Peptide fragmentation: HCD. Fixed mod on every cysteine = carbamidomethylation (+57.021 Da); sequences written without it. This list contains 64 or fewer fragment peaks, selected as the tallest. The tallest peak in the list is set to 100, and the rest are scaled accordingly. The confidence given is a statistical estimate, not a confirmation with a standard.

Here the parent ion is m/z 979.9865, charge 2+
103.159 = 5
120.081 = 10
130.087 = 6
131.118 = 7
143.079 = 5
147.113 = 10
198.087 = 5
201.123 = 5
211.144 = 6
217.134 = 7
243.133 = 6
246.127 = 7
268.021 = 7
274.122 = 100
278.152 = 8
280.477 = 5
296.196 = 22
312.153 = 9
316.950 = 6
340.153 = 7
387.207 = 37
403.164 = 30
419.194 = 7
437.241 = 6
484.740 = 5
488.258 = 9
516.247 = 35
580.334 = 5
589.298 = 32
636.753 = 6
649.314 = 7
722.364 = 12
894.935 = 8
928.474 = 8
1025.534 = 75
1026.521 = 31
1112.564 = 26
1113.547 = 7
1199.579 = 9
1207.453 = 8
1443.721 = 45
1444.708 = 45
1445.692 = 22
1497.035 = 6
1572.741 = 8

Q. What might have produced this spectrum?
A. LCIEPFSSPPELPDVMK
Match confidence: very high, 99%
Close rivals: none

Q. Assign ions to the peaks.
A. 147.113 [y1] | 278.152 [y2] | 589.298 [y5] | 928.474 [y8] | 1025.534 [y9] | 1112.564 [y10] | 1199.579 [y11] | 1443.721 [y13] | 722.364 [y13++] | 1572.741 [y14] | 274.122 [b2] | 387.207 [b3] | 516.247 [b4] | 130.087 [y1-NH3] | 246.127 [a2] | 211.144 [int LP] | 243.133 [int IE] | 312.153 [int PDV] | 403.164 [int CIE] | 419.194 [int PFSS] | 437.241 [int PPEL] | 649.314 [int PPELPD] | 120.081 [immonium F]